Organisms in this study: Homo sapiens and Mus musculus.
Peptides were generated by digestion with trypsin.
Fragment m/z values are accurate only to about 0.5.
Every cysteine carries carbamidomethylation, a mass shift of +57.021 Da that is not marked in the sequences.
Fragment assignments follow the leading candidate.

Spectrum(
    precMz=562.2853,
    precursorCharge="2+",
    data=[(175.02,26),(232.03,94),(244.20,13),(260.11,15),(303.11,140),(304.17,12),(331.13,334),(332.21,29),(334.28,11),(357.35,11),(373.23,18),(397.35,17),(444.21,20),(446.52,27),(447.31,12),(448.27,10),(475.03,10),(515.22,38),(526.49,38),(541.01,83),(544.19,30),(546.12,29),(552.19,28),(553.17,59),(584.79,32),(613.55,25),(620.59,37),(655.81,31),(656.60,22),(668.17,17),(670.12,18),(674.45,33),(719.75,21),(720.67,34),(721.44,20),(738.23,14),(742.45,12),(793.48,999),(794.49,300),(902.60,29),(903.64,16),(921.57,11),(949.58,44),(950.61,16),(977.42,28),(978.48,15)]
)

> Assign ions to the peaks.
y3 373.23 | y6 793.48 | y8 949.58 | b1 175.02 | b2 232.03 | b3 331.13 | b8 977.42 | y4-H2O 515.22 | a3 303.11 | precursor-H2O++ 553.17 | y6 iso1 794.49 | y8 iso1 950.61 | b8 iso1 978.48

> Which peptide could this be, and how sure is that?
[Carbamyl]-MGVPYCIIK - very likely

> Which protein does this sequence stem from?
Large ribosomal subunit protein eL8 (RPL7A, P62424, Homo sapiens), residues 177 to 185; the same sequence is also encoded elsewhere (other genes: 2).

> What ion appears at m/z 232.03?
Ion: b2. m/z: 232.03. Corresponds to the first 2 residues (MG), charge 1+.